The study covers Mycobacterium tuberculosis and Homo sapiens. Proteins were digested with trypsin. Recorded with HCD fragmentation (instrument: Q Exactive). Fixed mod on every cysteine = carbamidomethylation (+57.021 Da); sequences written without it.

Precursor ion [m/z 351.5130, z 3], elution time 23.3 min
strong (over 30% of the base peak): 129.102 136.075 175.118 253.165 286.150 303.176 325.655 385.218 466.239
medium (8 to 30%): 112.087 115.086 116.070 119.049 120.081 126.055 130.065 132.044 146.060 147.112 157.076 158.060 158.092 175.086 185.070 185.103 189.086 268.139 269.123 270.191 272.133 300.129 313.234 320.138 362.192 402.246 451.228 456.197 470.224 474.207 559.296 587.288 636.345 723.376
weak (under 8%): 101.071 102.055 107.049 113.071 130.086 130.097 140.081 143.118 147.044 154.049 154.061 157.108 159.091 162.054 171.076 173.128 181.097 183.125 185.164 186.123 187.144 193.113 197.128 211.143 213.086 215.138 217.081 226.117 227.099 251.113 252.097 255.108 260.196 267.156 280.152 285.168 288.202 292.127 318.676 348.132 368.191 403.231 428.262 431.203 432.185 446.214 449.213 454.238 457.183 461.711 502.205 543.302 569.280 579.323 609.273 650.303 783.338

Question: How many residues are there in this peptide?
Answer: The peptide is 7 residues long.

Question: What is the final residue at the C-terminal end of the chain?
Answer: Arginine, symbol R.

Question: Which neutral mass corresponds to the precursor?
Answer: In daltons, 1051.517, from (m/z − 1.00728) × 3.

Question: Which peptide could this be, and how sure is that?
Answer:
1. IRDW(ox)YQR	90%

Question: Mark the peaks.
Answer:
imm. Q: 101.071
imm. R-NH3: 112.087
imm. Y: 136.075
y1-H2O+: 157.108
y1-NH3+: 158.092
imm. W: 159.091
y1+: 175.118
b3++: 193.113
b2-NH3+: 253.165
b2+: 270.191
int(RD): 272.133
y2-H2O+: 285.168
y2-NH3+: 286.150
int(YQ): 292.127
y2+: 303.176
b3-NH3+: 368.191
b3+: 385.218
y3-NH3+: 449.213
y6-NH3++: 461.711
y3+: 466.239
y6++: 470.224
int(RDW(ox)): 474.207
a4+: 559.296
b4-H2O+: 569.280
b4+: 587.288
y4-H2O+: 650.303
y5+: 783.338

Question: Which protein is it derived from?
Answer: Keratin, type I cytoskeletal 14 (KRT14, P02533, Homo sapiens), residues 147 to 153; it is shared, with other genes numbering 2.

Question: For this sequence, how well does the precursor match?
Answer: A theoretical m/z of 351.5139 puts the error at -2.6 ppm.